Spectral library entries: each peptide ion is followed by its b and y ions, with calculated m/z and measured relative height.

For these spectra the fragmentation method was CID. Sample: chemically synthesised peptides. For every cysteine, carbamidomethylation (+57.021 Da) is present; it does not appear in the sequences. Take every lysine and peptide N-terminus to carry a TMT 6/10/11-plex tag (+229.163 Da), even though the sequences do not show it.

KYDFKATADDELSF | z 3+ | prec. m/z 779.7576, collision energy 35
253.1183=3 <y2+>
375.7494=1 <b2++>
433.2628=27 <b3++>
587.4281=2 <b1+>
685.4260=8 <b5++>
720.9445=7 <b6++>
725.2988=100 <y6+>
771.4684=2 <b7++>
806.9869=4 <b8++>
864.5004=17 <b9++>
865.5184=7 <b3+>
922.0139=14 <b10++>
986.5352=57 <b11++>
1043.0771=47 <b12++>
1086.5933=7 <b13++>
1472.7471=5 <y11+>

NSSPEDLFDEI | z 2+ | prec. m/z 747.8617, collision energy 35
261.1445=3 <y2+>
344.2131=5 <b1+>
376.1714=26 <y3+>
431.2452=8 <b2+>
518.2772=76 <b3+>
523.2399=29 <y4+>
636.3239=11 <y5+>
859.3995=26 <b6+>
972.4836=92 <b7+>
977.4462=50 <y8+>
1064.4783=3 <y9+>
1119.5520=100 <b8+>
1234.5789=18 <b9+>
1363.6215=5 <b10+>

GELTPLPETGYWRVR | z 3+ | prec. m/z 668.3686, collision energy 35
274.1874=5 <y2+>
287.1917=3 <b1+>
308.6875=3 <y4++>
390.2192=4 <y5++>
416.2343=24 <b2+>
418.7299=5 <y6++>
430.2885=4 <y3+>
529.3184=24 <b3+>
582.3015=100 <y9++>
616.3678=11 <y4+>
630.3660=84 <b4+>
638.8435=1 <y10++>
687.3699=28 <y11++>
727.4188=4 <b5+>
737.8937=12 <y12++>
779.4311=4 <y5+>
794.4357=38 <y13++>
836.4526=11 <y6+>
840.5028=93 <b6+>
858.9570=9 <y14++>
865.4592=69 <b13++>
914.9934=66 <b14++>
937.5002=12 <y7+>
1066.5428=31 <y8+>
1163.5956=23 <y9+>
1224.6674=1 <b10+>
1373.7324=1 <y11+>
1387.7307=1 <b11+>

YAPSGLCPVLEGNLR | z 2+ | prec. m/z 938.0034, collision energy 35
393.2336=35 <b1+>
459.2674=21 <y4+>
464.2707=41 <b2+>
561.3234=1 <b3+>
588.3100=6 <y5+>
648.3555=5 <b4+>
701.3940=7 <y6+>
705.3769=9 <b5+>
706.3718=3 <y13++>
741.8903=5 <y14++>
800.4625=2 <y7+>
818.4610=14 <b6+>
897.5153=30 <y8+>
978.4916=24 <b7+>
1057.5459=21 <y9+>
1170.6300=5 <y10+>
1174.6128=11 <b9+>
1227.6514=10 <y11+>
1287.6969=7 <b10+>
1314.6835=7 <y12+>
1411.7362=100 <y13+>
1416.7395=17 <b11+>
1482.7733=31 <y14+>
1587.8038=3 <b13+>
1700.8879=4 <b14+>

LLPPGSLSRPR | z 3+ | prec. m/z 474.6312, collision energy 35
175.1190=13 <y1+>
258.1561=2 <y4++>
272.1717=24 <y2+>
314.6981=4 <y5++>
343.2543=23 <b1+>
358.2141=8 <y6++>
386.7249=5 <y7++>
428.2728=9 <y3+>
435.2512=10 <y8++>
456.3383=100 <b2+>
483.7776=46 <y9++>
515.3049=18 <y4+>
540.3196=26 <y10++>
553.3911=20 <b3+>
575.8609=26 <b9++>
624.3873=20 <b10++>
628.3889=4 <y5+>
707.4653=9 <b5+>
715.4210=4 <y6+>
772.4424=5 <y7+>
794.4974=11 <b6+>
869.4952=7 <y8+>
907.5814=1 <b7+>
966.5479=3 <y9+>